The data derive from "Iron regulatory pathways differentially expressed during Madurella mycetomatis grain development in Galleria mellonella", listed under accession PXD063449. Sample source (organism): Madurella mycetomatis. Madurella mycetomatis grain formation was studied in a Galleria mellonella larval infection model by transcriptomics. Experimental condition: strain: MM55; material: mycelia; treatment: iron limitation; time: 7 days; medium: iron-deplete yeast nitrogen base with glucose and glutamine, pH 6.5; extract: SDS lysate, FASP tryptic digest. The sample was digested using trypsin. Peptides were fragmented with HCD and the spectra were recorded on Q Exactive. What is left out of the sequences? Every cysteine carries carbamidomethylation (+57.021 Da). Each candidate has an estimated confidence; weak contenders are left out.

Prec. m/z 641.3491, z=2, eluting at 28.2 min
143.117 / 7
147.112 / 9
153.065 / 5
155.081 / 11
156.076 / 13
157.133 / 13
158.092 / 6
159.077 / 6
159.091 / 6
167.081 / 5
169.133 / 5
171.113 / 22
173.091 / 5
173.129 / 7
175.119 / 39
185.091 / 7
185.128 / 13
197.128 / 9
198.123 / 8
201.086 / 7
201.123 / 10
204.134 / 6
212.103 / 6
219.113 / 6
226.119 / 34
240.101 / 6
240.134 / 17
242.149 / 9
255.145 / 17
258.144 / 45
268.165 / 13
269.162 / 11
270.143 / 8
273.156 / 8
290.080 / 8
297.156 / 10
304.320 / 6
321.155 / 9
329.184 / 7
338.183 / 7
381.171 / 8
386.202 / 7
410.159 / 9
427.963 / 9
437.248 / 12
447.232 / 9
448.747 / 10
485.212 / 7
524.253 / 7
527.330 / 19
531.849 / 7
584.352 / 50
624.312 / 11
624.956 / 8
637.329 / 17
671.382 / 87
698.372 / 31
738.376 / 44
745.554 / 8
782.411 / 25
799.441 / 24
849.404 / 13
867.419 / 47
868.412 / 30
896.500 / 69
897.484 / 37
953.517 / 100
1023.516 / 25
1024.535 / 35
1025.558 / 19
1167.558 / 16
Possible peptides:
1. SGLAGPQSGPAALR: 99%
Molecular formula: C54H92N18O18
Theoretical neutral mass: 1280.6837 Da
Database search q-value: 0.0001
Source protein: Uncharacterized protein (MMYC01_206861, A0A175VZ19)
Protein positions: 222-235
Measured neutral mass: 1280.684 Da
Explained peaks:
155.081 → int. GP
157.133 → int. LA-CO
158.092 → y1-NH3
175.119 → y1
185.128 → int. LA
198.123 → int. PQ-CO
226.119 → int. PQ
240.134 → b3-H2O
242.149 → int. GLA
258.144 → b3
297.156 → int. GPAA
329.184 → b4
386.202 → b5
448.747 → y9^2+
527.330 → y5
584.352 → y6
671.382 → y7
782.411 → y8-NH3
799.441 → y8
896.500 → y9
953.517 → y10
Likely co-fragmented peptide: LGSGVETAEVYR, 2+, precursor 640.83. Ions: b2 171.113, y2 338.183, y3 437.248, y5 637.329, y6 738.376, y7 867.419, y9 1023.516, y11 1167.558